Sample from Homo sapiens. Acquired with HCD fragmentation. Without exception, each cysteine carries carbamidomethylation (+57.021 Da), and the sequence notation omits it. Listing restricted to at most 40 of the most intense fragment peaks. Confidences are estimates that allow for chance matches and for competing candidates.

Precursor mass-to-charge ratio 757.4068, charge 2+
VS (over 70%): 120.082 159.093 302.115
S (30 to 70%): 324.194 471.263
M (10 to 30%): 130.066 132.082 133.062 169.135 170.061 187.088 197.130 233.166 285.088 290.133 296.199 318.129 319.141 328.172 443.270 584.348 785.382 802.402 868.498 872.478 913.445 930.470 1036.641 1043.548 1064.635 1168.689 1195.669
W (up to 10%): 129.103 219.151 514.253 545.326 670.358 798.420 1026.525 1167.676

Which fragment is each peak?
y1 +N at 133.06, y2 +W at 319.14, y6 at 802.40, y7 +Q at 930.47, y8 +L at 1043.55, b3 +(pyro)-QIV at 324.19, b4 +F at 471.26, b5 +L at 584.35, b7 +QR at 868.50, b9 +PV at 1064.64, b10 +M at 1195.67, y2-NH3 at 302.12, y6-NH3 at 785.38, y7-NH3 at 913.45, y8-NH3 at 1026.53, a2 at 197.13, a3 at 296.20, a4 at 443.27, a9 at 1036.64, a10 at 1167.68, int. MW-CO at 290.13, int. MW at 318.13, int. PVM at 328.17, int. PVMW at 514.25, int. FLQR at 545.33, F immonium at 120.08, W immonium at 159.09

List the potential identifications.
(pyro)-QIVFLQRPVMWN
Estimated confidence: confident

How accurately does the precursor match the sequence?
The error is +5.2 ppm relative to the theoretical m/z of 757.4028.